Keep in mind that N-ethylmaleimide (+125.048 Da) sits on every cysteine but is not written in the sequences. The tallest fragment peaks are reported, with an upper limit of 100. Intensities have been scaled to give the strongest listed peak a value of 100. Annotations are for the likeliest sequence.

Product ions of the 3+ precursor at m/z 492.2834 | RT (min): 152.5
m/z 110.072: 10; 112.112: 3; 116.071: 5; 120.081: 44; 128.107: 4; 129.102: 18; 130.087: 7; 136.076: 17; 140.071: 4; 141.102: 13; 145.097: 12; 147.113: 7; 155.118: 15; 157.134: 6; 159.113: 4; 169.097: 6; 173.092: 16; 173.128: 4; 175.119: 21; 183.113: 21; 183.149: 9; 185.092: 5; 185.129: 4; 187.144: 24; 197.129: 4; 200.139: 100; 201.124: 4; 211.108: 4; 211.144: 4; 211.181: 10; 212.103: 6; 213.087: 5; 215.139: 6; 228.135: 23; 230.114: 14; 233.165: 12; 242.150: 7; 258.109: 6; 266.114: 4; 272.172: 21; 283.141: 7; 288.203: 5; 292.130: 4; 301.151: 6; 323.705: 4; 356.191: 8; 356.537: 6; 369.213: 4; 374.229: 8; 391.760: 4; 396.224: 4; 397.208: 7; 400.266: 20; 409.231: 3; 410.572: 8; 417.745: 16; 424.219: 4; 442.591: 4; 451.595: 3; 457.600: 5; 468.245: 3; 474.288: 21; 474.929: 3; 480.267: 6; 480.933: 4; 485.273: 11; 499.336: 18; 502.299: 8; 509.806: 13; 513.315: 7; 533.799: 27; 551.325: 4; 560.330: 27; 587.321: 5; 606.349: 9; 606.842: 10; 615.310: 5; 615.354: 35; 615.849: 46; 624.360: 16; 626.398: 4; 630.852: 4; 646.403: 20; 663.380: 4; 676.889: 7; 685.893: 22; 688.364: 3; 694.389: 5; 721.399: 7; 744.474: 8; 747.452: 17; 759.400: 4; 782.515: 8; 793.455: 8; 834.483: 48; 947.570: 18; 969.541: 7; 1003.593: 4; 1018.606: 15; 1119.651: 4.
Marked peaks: 175.12 [y1+], 272.17 [y2+], 400.27 [y3+], 499.34 [y4+], 646.40 [y5+], 323.71 [y5++], 747.45 [y6+], 374.23 [y6++], 834.48 [y7+], 417.75 [y7++], 947.57 [y8+], 474.29 [y8++], 1018.61 [y9+], 509.81 [y9++], 1119.65 [y10+], 560.33 [y10++], 624.36 [y11++], 228.14 [b2+], 356.19 [b3+], 409.23 [y7-NH3++], 551.33 [y10-H2O++], 615.35 [y11-H2O++], 615.85 [y11-NH3++], 211.11 [b2-NH3+], 200.14 [a2+], 145.10 [internal TA-CO], 157.13 [internal AL-CO], 173.09 [internal TA], 173.13 [internal LS-CO], 183.11 [internal LS-H2O], 185.13 [internal AL], 201.12 [internal LS], 212.10 [internal QT-H2O], 230.11 [internal QT], 242.15 [internal LQ], 283.14 [internal QTA-H2O], 301.15 [internal QTA], 120.08 [immonium F]
Interpretation: NLQTALSTFVKPR (99%)
Modified residues: none | Elemental formula: C66H111N19O19 | Theoretical neutral mass: 1473.8304 Da | Backbone bonds with an ion: 11 of 12 | Precursor neutral mass: 1473.828 Da | Stretches of unproven order: N1-L2

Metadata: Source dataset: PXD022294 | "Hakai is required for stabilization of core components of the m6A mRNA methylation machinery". Biological source: Drosophila melanogaster. Sample conditions: strain: S2R+; material: cells; genotype: control knockdown (lacZ dsRNA). The protease here was trypsin. Acquired on Q Exactive Plus with HCD.